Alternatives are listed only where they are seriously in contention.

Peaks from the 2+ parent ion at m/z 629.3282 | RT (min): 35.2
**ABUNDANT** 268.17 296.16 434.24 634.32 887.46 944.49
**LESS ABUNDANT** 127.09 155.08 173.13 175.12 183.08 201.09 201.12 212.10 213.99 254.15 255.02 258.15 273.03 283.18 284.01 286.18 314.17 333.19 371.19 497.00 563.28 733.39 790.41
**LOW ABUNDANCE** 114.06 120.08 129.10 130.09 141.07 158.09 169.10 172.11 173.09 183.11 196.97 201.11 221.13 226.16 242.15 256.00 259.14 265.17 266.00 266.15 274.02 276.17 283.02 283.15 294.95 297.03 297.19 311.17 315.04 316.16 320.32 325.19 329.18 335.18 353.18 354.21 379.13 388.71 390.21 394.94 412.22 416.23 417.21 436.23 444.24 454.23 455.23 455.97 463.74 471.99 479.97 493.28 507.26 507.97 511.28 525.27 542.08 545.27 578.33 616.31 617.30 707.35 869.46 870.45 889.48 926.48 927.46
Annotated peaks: y6 at 634.32 | y9 at 887.46 | y10 at 944.49 | b3-H2O at 296.16 | y4 at 434.24 | internal LGP at 268.17 | b3 at 314.17 | y5 at 563.28 | y8 at 790.41 | b2 at 201.09 | y7 at 733.39 | internal GP at 155.08 | b4 at 371.19 | internal SL-CO at 173.13 | internal PGV at 254.15 | a3 at 286.18 | internal SLG at 258.15 | y3 at 333.19 | internal SL at 201.12 | internal GPG at 212.10 | b2-H2O at 183.08 | y1 at 175.12 | internal GP-CO at 127.09 | internal LGPG at 325.19 | b4-H2O at 353.18 | y9²⁺ at 444.24 | y10-H2O at 926.48 | y5-H2O at 545.27 | y6-H2O at 616.31 | internal GPGV at 311.17 | y9-H2O at 869.46 | y4-NH3 at 417.21 | y4-H2O at 416.23 | b6-H2O at 507.26 | b6 at 525.27 | y10-NH3 at 927.46 | y1-NH3 at 158.09 | internal PGVAE at 454.23 | y10-H2O²⁺ at 463.74 | a2 at 173.09 | y2 at 276.17 | internal SL-H2O at 183.11 | y2-NH3 at 259.14 | y3-NH3 at 316.16 | b1 at 114.06
Best match: [Acetyl]-ASLGPGVAETGTR
P(correct): 99%
PTMs: acetylation on the N-terminus
Precursor mass error: +4.6 ppm
Protein match: Scaffold attachment factor B2 (SAFB2, Q14151)
Position in protein: 16-28
Taxon: Homo sapiens
Neutral mass: 1256.642 Da
Order not shown by the fragments: none

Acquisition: Source organism: Homo sapiens. Note that fragmentation was by HCD.